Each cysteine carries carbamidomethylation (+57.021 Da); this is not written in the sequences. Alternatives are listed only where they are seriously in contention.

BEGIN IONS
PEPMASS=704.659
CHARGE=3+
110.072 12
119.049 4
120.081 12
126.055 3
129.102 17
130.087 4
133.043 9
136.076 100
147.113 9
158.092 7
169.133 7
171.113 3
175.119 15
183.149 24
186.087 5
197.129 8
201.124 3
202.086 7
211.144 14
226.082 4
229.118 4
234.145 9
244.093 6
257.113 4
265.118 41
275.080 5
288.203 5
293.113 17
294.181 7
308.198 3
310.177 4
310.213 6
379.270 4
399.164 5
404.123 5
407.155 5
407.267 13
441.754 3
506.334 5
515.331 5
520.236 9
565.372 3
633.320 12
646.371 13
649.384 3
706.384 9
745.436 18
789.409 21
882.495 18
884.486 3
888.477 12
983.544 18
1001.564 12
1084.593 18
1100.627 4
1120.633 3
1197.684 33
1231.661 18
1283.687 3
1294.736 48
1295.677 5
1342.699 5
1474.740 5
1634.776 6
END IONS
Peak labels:
y1 175.119
y2 288.203
y4 515.331
y5 646.371
y6 745.436
y7 882.495
y7^2 441.754
y8 983.544
y9 1084.593
y10 1231.661
y12 1474.740
y13 1634.776
b2 293.113
b3 407.155
y1-NH3 158.092
y11-H2O 1342.699
a2 265.118
internal NA 186.087
internal EN-H2O 226.082
internal EN 244.093
internal CN 275.080
internal CNE 404.123
imm H 110.072
imm F 120.081
imm C(cam) 133.043
imm Y 136.076
Best hit: YENACNEFTTHVMNLLR (99%)
PTMs: only the fixed ones
Calculated monoisotopic mass: 2110.9564 Da
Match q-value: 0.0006
Measured neutral mass: 2110.955 Da
Residues the ladder does not order: Y1-E2, N6-E7, N14-L15

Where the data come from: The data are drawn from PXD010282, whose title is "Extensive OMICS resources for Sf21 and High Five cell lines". The study covers Spodoptera frugiperda and Trichoplusia ni. Conditions of this sample: strain: Sf21; material: cells; extract: tryptic peptides, high pH reversed-phase prefractionated; method: MaxQuant Andromeda peak list, HCD FTMS. The enzyme used for digestion was trypsin. Fragments with a clear isotope pattern were recalculated as singly charged ions.